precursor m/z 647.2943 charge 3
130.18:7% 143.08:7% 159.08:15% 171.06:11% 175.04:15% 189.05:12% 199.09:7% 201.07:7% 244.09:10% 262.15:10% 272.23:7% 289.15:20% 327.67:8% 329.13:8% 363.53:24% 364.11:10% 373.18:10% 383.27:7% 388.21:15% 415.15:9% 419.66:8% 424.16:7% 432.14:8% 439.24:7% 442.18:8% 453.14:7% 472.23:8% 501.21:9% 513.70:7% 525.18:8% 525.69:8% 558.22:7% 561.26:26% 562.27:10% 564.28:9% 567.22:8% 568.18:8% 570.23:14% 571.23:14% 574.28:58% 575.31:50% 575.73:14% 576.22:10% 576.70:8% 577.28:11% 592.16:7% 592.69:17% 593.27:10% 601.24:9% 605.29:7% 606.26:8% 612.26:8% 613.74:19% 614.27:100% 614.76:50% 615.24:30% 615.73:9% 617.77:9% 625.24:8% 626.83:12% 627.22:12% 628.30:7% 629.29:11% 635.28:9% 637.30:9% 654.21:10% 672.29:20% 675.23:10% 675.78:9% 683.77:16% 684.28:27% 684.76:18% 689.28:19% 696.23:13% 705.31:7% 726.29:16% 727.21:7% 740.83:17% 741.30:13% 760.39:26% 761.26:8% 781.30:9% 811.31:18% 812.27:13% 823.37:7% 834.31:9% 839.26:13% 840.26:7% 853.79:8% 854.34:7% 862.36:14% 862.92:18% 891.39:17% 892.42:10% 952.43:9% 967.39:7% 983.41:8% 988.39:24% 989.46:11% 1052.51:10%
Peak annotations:
mz,ion
159.08,Imm-W
175.04,y1
189.05,a2
199.09,b2-H2O
289.15,y3
388.21,y4
432.14,a4
442.18,b4-H2O
525.18,b9^2
574.28,y5
672.29,y6-NH3
683.77,b12^2
684.76,y12^2
689.28,y6
726.29,b6
727.21,b6 M+1
740.83,y13^2
760.39,y7
761.26,y7 M+1
811.31,a7
839.26,b7
840.26,b7 M+1
862.36,y15^2
891.39,y8
892.42,y8 M+1
952.43,b8
988.39,y9
989.46,y9 M+1
Candidate sequences:
* SEGWIDIIPMADWVGGR + a calcium ion in place of two protons (+37.947 Da) (site open) 90%
Protein match: Glucose-6-phosphate isomerase (pgi, Q10XI2)
Taxon: Trichodesmium erythraeum

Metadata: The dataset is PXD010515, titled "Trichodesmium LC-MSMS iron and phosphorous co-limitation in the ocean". Taxonomy: Trichodesmium erythraeum IMS101. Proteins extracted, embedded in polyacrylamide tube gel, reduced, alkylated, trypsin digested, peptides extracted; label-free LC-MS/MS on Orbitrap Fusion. Recorded for this sample: strain: IMS101. Proteins were digested with trypsin. MS/MS acquired on Orbitrap Fusion. The fragment scans are low resolution (about ±0.5 m/z).